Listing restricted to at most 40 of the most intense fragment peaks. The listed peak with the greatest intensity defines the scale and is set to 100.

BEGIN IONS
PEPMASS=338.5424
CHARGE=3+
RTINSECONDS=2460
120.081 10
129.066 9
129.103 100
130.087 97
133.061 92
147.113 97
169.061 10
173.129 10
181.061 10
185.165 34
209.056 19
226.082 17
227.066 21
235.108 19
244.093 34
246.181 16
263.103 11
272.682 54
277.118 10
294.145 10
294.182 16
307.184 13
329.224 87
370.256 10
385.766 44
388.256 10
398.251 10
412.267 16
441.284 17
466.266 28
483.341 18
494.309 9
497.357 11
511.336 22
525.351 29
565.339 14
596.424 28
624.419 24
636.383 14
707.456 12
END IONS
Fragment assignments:
* 147.113 = y1 +K
* 246.181 = y2 +V
* 388.256 = y4 +AA
* 272.682 = y5²⁺ +R
* 329.224 = y6²⁺ +I
* 385.766 = y7²⁺ +L
* 244.093 = b2 +DQ
* 129.103 = y1-H2O
* 130.087 = y1-NH3
* 441.284 = y8-NH3²⁺
* 226.082 = b2-H2O
* 227.066 = b2-NH3
* 398.251 = int(RAAV)
* 412.267 = int(IRAA)
* 511.336 = int(QLIR)
Candidates, best first:
1. DQLIRAAVK (high)
Formula: C44H80N14O13
Monoisotopic mass: 1012.6029 Da
Intensity explained: 58%
Organism: Homo sapiens

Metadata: The sample originates from Homo sapiens. Conditions of this sample: method: Q Exactive, LC-MS/MS. Cleaved with trypsin. Peptides were fragmented with HCD.